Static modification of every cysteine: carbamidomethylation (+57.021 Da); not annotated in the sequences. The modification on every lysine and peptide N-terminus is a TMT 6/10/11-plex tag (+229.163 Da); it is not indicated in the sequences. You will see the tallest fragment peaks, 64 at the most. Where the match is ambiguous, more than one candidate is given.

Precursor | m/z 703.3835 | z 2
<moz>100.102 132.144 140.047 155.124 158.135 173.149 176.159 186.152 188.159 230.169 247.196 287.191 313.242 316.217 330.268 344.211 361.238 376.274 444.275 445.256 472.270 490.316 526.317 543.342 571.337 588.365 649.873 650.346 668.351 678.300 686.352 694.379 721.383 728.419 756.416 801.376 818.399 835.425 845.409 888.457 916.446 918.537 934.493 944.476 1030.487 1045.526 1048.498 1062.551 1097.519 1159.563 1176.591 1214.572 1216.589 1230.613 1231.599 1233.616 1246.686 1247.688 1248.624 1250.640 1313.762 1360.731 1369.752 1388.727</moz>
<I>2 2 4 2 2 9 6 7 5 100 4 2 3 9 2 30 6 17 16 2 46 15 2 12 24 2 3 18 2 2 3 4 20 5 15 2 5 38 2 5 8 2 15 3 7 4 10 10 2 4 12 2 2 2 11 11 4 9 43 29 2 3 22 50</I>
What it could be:
1. NQVNACNK, probability 99%
Molecular formula: C52[13C]8H102N16[15N]2O18S; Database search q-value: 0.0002
Ion assignments: 230.17 is cleaved tag, 472.27 is b_2, 835.43 is y_5, 344.21 is b_1, 571.34 is b_3, 721.38 is y_4, 650.35 is y_3, 376.27 is y_1, 444.28 is a_2, 934.49 is y_6, 490.32 is y_2, 756.42 is b_5, 543.34 is a_3, 1062.55 is y_7, 316.22 is a_1, 916.45 is b_6, 1030.49 is b_7, 818.40 is y_5-NH3, 888.46 is a_6, 728.42 is a_5, 1045.53 is y_7-NH3, 694.38 is prec-H2O^2+, 668.35 is b_4-NH3

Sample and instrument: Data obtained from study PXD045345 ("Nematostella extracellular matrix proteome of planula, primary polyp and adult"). The sample derives from Nematostella vectensis. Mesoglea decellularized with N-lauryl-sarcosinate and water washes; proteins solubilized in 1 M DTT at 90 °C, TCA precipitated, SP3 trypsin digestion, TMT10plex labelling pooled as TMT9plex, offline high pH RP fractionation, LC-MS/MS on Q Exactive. Sample details: material: decellularized mesoglea (extracellular matrix). The peptides come from proteins digested with trypsin. MS instrument: Q Exactive.